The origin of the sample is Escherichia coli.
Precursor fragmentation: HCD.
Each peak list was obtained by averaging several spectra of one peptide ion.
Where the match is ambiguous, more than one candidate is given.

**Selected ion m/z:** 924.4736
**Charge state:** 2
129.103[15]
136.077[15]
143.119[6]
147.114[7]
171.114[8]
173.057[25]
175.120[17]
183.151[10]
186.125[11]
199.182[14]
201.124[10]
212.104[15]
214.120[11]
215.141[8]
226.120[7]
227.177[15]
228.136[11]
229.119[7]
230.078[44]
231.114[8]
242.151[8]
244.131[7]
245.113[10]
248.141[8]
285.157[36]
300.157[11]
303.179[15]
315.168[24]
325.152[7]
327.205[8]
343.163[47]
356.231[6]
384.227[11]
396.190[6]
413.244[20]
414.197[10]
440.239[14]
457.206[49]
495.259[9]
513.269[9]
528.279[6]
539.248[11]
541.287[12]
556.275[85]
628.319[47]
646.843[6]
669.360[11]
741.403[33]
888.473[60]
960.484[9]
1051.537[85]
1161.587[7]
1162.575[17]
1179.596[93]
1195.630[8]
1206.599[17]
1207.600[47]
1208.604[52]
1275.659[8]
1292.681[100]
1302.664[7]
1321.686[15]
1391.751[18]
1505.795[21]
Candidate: [Carbamyl]-EGLNVLQYFISTHGAR
Confidence: very high, 99%
Modified residues: carbamylation on the N-terminus
Theoretical neutral mass: 1846.9326 Da
Backbone bonds with an ion: 14 of 15
Protein: DNA-directed RNA polymerase subunit beta' (rpoC, P0A8T7)
Stretches of unproven order: G14-A15
Peak identities: y(11) (1292.681), y(10) (1179.596), y(9) (1051.537), b(5) (556.275), y(8) (888.473), b(4) (457.206), y(6) (628.319), b(3) (343.163), b(2) (230.078), int GLN (285.157), y(7) (741.403), b(1) (173.057), a(3) (315.168), y(13) (1505.795), y(12) (1391.751), y(1) (175.120), y(10)-17 (1162.575), y(3) (303.179), immonium Y (136.077), y(4) (440.239), y(5) (541.287), int GLNV (384.227), int NV-28 (186.125), int NV (214.120), b(5)-17 (539.248), b(6) (669.360), int LN (228.136), int IS (201.124), b(8) (960.484), y(11)-17 (1275.659), int GL (171.114), int LNV (327.205), int LQ (242.151), b(3)-18 (325.152), y(10)-18 (1161.587), y(11)(2+) (646.843), a(5) (528.279), int GL-28 (143.119)